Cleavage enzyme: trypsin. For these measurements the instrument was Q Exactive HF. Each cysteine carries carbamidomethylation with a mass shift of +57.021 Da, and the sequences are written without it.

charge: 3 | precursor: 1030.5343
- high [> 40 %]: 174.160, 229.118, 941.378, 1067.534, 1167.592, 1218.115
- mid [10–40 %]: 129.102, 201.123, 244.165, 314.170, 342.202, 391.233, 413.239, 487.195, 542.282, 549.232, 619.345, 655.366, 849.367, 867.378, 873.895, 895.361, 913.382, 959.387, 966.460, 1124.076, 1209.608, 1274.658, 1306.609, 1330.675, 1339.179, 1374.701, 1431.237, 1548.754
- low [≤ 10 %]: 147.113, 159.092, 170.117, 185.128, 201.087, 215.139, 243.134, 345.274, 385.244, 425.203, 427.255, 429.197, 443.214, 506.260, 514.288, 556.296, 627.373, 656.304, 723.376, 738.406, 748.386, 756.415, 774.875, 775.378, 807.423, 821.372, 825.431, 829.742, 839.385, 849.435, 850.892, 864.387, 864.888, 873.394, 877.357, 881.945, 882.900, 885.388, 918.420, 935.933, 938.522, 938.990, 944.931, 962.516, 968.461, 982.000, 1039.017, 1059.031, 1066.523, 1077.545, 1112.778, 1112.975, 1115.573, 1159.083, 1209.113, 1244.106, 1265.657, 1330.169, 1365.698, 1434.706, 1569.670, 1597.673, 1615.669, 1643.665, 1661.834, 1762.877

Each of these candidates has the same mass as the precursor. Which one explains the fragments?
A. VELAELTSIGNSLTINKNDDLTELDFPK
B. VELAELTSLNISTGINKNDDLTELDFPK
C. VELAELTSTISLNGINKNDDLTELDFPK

Answer: A
Count of matched b and y ions: 32 for A, 28 for B and 27 for C.

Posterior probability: 99%
Explained peaks: y1 147.113 | y2 244.165 | y3 391.233 | y4 506.260 | y5 619.345 | y6 748.386 | y7 849.435 | y8 962.516 | y9 1077.545 | y11 1306.609 | y12 1434.706 | y13 1548.754 | y13 2+ 774.875 | y14 1661.834 | y15 1762.877 | y15 2+ 881.945 | y17 2+ 982.000 | y18 2+ 1039.017 | y19 2+ 1067.534 | y20 2+ 1124.076 | y21 2+ 1167.592 | y22 2+ 1218.115 | y23 2+ 1274.658 | y24 2+ 1339.179 | y25 2+ 1374.701 | y26 2+ 1431.237 | b2 229.118 | b3 342.202 | b4 413.239 | b5 542.282 | b6 655.366 | b7 756.415 | y1-H2O 129.102 | y19-NH3 2+ 1059.031 | y20-NH3 2+ 1115.573 | y21-NH3 2+ 1159.083 | y22-H2O 2+ 1209.113 | y22-NH3 2+ 1209.608 | y23-H2O 2+ 1265.657 | y24-H2O 2+ 1330.169 | y24-NH3 2+ 1330.675 | y25-H2O 2+ 1365.698 | b7-H2O 738.406 | b8-H2O 825.431 | b9-H2O 938.522 | a2 201.123 | a4 385.244 | a5 514.288 | a6 627.373 | internal-LA 185.128 | internal-AE 201.087 | internal-LT 215.139 | internal-EL 243.134 | internal-ELA 314.170 | internal-LAEL 427.255 | internal-ELAE 443.214 | y13 2+ 13C 775.378